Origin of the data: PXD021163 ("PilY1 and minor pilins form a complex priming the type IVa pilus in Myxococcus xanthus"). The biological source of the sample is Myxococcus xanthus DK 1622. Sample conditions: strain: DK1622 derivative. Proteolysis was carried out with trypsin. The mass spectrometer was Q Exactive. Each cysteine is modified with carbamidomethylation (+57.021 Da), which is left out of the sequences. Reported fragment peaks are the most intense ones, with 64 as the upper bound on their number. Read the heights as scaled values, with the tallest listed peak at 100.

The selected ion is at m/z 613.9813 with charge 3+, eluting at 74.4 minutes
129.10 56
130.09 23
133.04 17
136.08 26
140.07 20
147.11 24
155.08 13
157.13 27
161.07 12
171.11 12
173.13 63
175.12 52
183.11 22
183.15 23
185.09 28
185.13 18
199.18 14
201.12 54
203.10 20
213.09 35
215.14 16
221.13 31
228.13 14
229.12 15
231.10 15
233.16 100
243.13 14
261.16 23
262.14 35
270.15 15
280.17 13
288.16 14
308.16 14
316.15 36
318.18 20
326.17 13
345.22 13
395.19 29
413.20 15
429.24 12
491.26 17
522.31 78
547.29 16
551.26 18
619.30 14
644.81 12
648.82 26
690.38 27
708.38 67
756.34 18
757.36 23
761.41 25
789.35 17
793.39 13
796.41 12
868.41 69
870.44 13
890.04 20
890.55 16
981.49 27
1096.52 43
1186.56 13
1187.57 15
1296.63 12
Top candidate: ETLSLSLDLCGEPLHR
How sure: 99%
Modified residues: only the fixed ones
Elemental formula: C78H130N22O27S
Precursor error: +1.3 ppm
Matched intensity: 38%
Bond coverage: 8 of 15
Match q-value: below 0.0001
Protein: THUMP domain/methyltransferase domain protein (MXAN_1458, Q1DCA8)
Protein positions: 164-179
Species: Myxococcus xanthus
Precursor neutral mass: 1838.922 Da
Residues whose order the peaks leave open: E1-T2, L3-L5, S6-L7, G11-E12, P13-H15
Annotated peaks:
Imm-C(cam)	133.04
y(1)	175.12
a(2)	203.10
b(2)-H2O	213.09
b(2)	231.10
internal SLS-H2O	270.15
internal SLS	288.16
internal SLD	316.15
b(3)-H2O	326.17
b(4)-H2O	413.20
internal LSLD	429.24
y(8)++	491.26
y(4)	522.31
y(11)++	648.82
y(6)-H2O	690.38
y(6)	708.38
y(14)-H2O++	796.41
y(7)	868.41
y(8)	981.49
y(9)	1096.52
y(11)	1296.63